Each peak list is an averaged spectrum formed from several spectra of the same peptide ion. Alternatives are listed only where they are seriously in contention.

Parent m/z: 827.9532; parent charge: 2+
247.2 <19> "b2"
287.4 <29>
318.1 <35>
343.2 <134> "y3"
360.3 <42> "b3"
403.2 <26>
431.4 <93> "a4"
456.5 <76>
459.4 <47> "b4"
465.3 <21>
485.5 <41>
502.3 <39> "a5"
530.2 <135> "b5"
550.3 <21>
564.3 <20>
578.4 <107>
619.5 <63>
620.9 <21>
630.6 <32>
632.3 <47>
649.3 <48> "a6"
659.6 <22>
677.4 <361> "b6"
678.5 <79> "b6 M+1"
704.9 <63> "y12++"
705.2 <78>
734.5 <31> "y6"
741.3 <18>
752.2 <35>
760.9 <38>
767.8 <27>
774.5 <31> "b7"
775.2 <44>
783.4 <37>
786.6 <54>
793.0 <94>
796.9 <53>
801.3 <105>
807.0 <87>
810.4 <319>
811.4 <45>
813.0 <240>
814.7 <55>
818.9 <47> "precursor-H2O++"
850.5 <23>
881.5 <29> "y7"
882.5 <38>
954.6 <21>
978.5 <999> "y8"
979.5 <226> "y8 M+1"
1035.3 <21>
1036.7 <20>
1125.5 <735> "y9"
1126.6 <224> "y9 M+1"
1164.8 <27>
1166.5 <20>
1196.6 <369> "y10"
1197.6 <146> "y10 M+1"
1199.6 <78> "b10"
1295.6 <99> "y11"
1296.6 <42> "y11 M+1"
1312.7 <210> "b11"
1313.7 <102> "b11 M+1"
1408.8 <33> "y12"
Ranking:
  FVLVAFPFDYLPAR	secure, 99%
PTMs: none
Formula: C84H119N17O18
Calculated monoisotopic mass: 1653.8919 Da
From protein: Proteasome component ecm29 (ecm29, Q9P7H8)
Protein positions: 422-435
Protein's organism: Schizosaccharomyces pombe

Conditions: Sampled organism(s): Schizosaccharomyces pombe. Which fragmentation method? CID. Fragments were measured at unit resolution, so match them within 0.5 m/z.